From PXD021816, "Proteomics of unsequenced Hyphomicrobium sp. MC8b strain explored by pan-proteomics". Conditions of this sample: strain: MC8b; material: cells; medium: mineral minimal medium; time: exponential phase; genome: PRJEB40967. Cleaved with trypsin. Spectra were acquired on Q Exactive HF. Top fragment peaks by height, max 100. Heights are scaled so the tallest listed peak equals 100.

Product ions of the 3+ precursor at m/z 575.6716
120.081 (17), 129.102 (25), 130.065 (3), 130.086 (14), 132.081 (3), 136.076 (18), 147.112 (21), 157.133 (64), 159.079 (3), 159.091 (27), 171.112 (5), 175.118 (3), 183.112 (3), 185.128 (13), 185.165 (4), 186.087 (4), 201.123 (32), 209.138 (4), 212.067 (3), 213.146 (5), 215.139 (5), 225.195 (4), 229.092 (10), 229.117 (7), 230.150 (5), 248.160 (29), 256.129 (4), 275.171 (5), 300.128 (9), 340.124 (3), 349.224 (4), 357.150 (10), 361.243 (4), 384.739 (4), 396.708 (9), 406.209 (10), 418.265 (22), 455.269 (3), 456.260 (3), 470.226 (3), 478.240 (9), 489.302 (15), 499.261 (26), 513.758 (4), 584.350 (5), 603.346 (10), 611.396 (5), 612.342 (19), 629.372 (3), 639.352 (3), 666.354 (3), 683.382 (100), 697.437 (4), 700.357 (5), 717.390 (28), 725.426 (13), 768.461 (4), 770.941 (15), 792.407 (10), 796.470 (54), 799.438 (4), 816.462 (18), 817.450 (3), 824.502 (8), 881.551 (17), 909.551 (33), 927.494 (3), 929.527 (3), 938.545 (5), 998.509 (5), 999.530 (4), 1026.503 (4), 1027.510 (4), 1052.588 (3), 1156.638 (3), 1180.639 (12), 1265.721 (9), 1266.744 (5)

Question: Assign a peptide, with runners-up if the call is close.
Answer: ALGGRLDILVNNAGLTK (0.99)

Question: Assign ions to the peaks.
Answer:
* 129.10 = y1-H2O
* 130.09 = y1-NH3
* 147.11 = y1
* 157.13 = a2
* 171.11 = int LG
* 185.13 = b2
* 186.09 = int NA
* 201.12 = y4-NH3++
* 215.14 = int LT
* 229.09 = int NN
* 229.12 = int LD
* 230.15 = y2-H2O
* 248.16 = y2
* 300.13 = int NNA
* 357.15 = int NNAG
* 361.24 = y3
* 418.27 = y4
* 455.27 = b5
* 489.30 = y5
* 603.35 = y6
* 666.35 = b7-NH3
* 683.38 = b7
* 700.36 = y7-NH3
* 717.39 = y7
* 770.94 = y15++
* 796.47 = b8
* 799.44 = y8-NH3
* 816.46 = y8
* 881.55 = a9
* 909.55 = b9
* 929.53 = y9

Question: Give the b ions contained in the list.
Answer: b2, b5, b7, b8 and b9.